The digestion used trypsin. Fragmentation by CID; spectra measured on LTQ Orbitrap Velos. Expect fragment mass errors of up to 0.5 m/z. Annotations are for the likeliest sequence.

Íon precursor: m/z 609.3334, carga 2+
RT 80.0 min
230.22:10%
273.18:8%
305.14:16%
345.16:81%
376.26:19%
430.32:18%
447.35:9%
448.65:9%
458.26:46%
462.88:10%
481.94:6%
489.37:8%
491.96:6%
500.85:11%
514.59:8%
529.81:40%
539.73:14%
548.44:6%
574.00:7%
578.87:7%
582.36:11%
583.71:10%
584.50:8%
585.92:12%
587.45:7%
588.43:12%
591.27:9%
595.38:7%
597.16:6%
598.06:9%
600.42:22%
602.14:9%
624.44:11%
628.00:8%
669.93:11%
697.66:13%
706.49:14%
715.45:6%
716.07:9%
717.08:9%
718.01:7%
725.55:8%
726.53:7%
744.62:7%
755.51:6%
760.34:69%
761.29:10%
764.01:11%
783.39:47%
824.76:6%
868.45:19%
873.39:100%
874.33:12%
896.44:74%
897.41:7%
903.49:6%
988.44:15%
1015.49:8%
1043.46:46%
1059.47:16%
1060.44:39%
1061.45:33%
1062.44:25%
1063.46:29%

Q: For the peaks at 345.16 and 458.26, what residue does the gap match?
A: The residue mass of leucine or isoleucine (L/I) is 113.08, which matches the gap of 113.10.

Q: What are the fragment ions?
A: 760.34 is y5+; 873.39 is y6+; 345.16 is b1+; 458.26 is b2+; 783.39 is b4+; 896.44 is b5+; 1043.46 is b6+; 305.14 is y2-NH3+; 430.32 is a2+; 868.45 is a5+; 1015.49 is a6+; 600.42 is parent-H2O++; 761.29 is y5+ iso1; 874.33 is y6+ iso1; 897.41 is b5+ iso1

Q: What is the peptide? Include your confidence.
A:
1. (tmt)-DIPC(nem)IFR, 0.95

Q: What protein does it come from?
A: Serine/threonine-protein kinase MRCK alpha (Cdc42bpa, Q3UU96), residues 1145 to 1151; the same sequence is also encoded elsewhere (other genes: 1).